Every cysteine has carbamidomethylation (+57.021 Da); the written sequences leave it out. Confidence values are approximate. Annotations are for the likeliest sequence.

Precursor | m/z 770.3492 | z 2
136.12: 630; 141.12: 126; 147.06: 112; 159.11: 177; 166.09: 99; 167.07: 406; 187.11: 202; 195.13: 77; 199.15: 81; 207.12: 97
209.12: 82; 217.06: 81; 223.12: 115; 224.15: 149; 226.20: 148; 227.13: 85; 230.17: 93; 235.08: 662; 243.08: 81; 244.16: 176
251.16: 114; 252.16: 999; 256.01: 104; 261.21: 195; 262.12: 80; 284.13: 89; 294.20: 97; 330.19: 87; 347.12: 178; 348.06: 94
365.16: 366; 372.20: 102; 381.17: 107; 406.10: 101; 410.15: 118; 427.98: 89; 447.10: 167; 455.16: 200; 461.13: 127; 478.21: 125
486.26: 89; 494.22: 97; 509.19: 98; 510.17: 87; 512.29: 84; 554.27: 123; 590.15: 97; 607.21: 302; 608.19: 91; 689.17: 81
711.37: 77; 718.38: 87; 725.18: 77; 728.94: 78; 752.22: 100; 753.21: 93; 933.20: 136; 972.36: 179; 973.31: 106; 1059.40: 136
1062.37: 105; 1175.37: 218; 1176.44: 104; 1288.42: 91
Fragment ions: 147.06 y1 | 261.21 y2 | 447.10 y4 | 1062.37 y8 | 1175.37 y9 | 1288.42 y10 | 252.16 b2 | 365.16 b3 | 478.21 b4 | 243.08 y2-H2O | 372.20 y3-H2O | 235.08 b2-NH3 | 347.12 b3-H2O | 461.13 b4-NH3 | 224.15 a2 | 590.15 b5-NH3 or y5-NH3 | 607.21 y5 or b5 | 752.22 b6-H2O or y6-H2O | 933.20 y7 or b7 | 136.12 Y immonium | 1176.44 y9 isotope
Best match: NHIIEYYCGENK [very strong, 99%]
Mods: only the fixed ones
Intensity explained: 51%

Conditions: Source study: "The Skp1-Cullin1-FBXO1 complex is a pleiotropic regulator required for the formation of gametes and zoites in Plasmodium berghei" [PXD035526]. Organism of origin: Plasmodium berghei anka. Fragment m/z values are accurate only to about 0.5.